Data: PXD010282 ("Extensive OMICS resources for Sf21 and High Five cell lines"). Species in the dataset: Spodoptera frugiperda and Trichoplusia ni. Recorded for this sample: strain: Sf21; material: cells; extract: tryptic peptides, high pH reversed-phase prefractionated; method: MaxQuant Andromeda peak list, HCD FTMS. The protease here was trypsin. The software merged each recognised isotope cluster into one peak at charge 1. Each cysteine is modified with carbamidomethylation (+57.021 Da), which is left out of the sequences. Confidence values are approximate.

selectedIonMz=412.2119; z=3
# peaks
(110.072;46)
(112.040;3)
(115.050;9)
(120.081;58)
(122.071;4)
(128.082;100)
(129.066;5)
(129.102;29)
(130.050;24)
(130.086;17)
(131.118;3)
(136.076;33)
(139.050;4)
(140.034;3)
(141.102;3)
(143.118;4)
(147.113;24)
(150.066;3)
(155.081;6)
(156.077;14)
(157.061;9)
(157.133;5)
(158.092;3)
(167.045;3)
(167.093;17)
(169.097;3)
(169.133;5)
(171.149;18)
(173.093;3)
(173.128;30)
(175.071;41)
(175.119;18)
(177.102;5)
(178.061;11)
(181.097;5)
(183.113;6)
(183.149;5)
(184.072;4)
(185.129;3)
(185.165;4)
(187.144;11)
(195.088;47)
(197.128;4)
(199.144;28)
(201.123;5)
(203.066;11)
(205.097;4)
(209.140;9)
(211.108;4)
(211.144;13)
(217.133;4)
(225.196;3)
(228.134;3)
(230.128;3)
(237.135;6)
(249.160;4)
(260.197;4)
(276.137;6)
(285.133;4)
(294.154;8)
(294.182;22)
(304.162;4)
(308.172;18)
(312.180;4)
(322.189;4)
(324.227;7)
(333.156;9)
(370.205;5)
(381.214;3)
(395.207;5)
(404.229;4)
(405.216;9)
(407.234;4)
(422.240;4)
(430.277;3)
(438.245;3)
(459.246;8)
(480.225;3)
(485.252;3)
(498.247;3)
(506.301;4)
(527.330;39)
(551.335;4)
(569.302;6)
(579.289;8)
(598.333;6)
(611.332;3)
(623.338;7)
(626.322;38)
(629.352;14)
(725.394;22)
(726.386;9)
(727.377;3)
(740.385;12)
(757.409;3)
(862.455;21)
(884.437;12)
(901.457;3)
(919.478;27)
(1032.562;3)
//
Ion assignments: immonium H 110.07, immonium F 120.08, y1-H2O 129.10, y1-NH3 130.09, y1 147.11, a2 175.07, b2 203.07, GHV internal 294.15, y2 294.18, LGH internal 308.17, GFQ internal 333.16, SLGH internal 395.21, y3-H2O 404.23, y3-NH3 405.22, y3 422.24, GFQF internal 480.23, y4 569.30, y6 725.39, y7 862.46, y8 919.48, y9 1032.56
Interpretation: DSLGHVGFQFK - almost certain, 99%
Molecular formula: C57H83N15O16 | Theoretical neutral mass: 1233.6142 Da | Precursor mass error: -0.3 ppm | Cleavages seen: 8 of 10 | Observed mass: 1233.614 Da | Order not fixed by the main ion series: D1-S2, V6-G7